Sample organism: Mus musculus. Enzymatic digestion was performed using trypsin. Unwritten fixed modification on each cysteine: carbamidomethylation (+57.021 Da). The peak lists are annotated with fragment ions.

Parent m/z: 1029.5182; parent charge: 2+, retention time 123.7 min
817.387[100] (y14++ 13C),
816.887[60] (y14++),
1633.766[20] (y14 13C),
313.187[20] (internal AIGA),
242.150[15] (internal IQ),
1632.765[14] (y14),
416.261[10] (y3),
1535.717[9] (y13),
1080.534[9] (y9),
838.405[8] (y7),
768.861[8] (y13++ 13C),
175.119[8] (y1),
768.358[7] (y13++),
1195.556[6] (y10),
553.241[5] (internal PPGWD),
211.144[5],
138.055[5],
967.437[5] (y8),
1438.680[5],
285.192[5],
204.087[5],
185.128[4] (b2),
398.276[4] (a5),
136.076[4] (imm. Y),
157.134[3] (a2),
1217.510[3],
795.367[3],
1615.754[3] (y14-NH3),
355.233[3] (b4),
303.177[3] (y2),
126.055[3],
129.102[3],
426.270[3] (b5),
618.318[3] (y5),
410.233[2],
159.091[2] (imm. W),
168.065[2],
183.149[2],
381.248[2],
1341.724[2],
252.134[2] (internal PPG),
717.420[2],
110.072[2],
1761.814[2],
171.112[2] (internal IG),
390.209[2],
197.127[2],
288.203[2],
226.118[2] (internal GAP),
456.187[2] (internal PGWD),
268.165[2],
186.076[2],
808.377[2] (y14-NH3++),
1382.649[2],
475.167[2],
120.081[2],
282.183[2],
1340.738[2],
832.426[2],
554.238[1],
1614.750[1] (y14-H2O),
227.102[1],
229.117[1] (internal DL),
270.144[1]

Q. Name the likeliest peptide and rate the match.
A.
1. LAIGAPPGWDLEGYSDIQR (98%)

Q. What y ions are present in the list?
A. y1, y2, y3, y5, y7, y8, y9, y10, y13 and y14.